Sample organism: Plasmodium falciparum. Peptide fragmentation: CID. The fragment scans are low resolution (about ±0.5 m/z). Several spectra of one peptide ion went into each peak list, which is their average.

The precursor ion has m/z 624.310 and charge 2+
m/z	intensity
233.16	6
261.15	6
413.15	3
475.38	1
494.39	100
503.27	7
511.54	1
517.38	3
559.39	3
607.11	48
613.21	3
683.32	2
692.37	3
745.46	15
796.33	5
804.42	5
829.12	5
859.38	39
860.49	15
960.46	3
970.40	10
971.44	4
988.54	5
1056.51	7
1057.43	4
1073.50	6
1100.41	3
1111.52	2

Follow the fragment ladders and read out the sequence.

Neutral precursor mass: 1246.605 Da, from m/z 624.310 at charge 2+.

y ions in order from the C-terminus, measured from water plus a proton (19.018):
y(n) 745.46: +726.44 = residues not identified by this step
y(n) 859.38: +113.92 = N
y(n) 1100.41: +241.03 = a mass that would fit K/Q + L/I
What remains between the final y ion and the whole peptide (MH+)? 147.20 = F

From the N-terminus, the b series, with one proton (1.007) as its origin:
b2 261.15: +260.14 = a mass that would fit E + M, or F + L/I, or L/I + M(+15.99), or P + Y
b4 503.27: +242.12 = a mass that would fit E + L/I, or K/Q + N
b(n) 960.46: +457.19 = residues not identified by this step
b(n) 1073.50: +113.04 = L/I
The whole peptide (MH+ - H2O) lies 156.10 above the last b ion, matching R

From b 261.15, y 1100.41 and the neutral mass: 112.94 = L/I
From b 261.15, y 859.38 and the neutral mass: 128.09 = K/Q

Result: FL(K/Q)N[457.19 Da]LR, incomplete where a mass is shown. L is written for L/I.

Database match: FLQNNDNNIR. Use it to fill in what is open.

- NDNN: calculated 457.156, observed 457.19
Its calculated mass is 1246.605 Da, and the precursor gives 1246.605.

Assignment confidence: 0.99
Fragment ions:
mz,ion
494.39,y8(2+)
859.38,y7
745.46,y6
860.49,y7 M+1
970.40,y8-17
503.27,b4
1056.51,b9-17
233.16,a2
1073.50,b9
261.15,b2
1057.43,b9-17 M+1
971.44,y8-17 M+1
613.21,y5-18
960.46,b8
1100.41,y9